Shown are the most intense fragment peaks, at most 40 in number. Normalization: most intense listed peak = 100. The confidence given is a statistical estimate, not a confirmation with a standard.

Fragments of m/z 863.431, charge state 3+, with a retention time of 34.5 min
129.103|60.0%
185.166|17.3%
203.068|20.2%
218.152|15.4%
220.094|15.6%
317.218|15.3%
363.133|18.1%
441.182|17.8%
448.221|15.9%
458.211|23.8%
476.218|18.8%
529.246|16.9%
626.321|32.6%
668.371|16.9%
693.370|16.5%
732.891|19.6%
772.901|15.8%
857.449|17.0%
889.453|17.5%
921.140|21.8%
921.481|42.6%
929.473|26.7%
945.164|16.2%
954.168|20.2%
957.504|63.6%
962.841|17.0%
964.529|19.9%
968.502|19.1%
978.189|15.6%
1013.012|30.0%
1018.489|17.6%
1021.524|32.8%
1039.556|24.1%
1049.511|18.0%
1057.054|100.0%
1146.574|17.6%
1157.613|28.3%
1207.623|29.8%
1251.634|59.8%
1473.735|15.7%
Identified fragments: 218.152 [y2], 317.218 [y3], 889.453 [y8], 1018.489 [y9], 1146.574 [y10], 1473.735 [y13], 772.901 [y14++], 957.504 [y19++], 1021.524 [y20++], 1057.054 [y21++], 363.133 [b4], 476.218 [b5], 129.103 [y1-H2O], 1013.012 [y20-NH3++], 458.211 [b5-H2O], 529.246 [b6-H2O], 448.221 [a5]
Suggested sequence: GAM[+15.9949]SLAQGGAALANNVKEGWDDVVAK
Posterior probability: 0.90
Competing matches: none in contention
Formula: C110H178N32O38S
Bond coverage: 11 of 25
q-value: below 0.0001
Protein: Glycine zipper (DEACI_1044, A0A8S0WWR1)
Location: 44-69
Protein's organism: Acididesulfobacillus acetoxydans
Observed mass: 2587.271 Da
Order not fixed by the main ion series: G1-S4, G8-L12, N14-V16, G19-V23, A25-K26

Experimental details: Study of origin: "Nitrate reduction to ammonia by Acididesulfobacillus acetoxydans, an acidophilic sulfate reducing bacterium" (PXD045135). Species: Acididesulfobacillus acetoxydans. Sample conditions: strain: DSM 29876; material: cells; medium: anoxic basal medium with glycerol and yeast extract; time: mid-exponential phase; treatment: sulfate as electron acceptor (20 mM sulfate). enzyme=trypsin. Instrument used: Orbitrap Exploris 480. Fragmentation used: HCD.